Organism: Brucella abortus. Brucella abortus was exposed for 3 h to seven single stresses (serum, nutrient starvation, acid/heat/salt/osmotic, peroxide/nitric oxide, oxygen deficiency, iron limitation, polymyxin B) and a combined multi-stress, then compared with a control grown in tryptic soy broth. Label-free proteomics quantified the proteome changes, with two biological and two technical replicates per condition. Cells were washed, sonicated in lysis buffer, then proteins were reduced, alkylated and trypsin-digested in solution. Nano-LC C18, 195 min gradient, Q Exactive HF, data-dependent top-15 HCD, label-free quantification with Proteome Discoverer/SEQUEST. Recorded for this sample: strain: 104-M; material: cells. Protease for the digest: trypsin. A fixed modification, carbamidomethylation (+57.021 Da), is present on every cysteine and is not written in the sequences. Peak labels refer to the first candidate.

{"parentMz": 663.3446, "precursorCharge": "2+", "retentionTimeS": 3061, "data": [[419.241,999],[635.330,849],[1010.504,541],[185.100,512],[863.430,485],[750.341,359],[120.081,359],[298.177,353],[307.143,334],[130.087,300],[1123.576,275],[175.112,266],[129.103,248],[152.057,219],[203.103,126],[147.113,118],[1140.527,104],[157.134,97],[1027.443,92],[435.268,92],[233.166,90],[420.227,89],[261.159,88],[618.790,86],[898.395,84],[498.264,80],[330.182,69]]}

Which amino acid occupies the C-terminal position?
Lysine, symbol K.

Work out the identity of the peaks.
120.081 = Imm-F | 129.103 = y1-18 | 130.087 = y1-17 | 147.113 = y1 | 203.103 = b2 | 233.166 = int. LF-28 | 261.159 = int. LF | 298.177 = b3-18 | 307.143 = y2 | 420.227 = y3 | 635.330 = y5 | 750.341 = y6 | 863.430 = y7 | 1010.504 = y8 | 1123.576 = y9

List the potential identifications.
TTLFIDSQICK - secure, 99%

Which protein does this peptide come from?
Nitrous-oxide reductase (nosZ, Q576Z2), residues 392 to 402.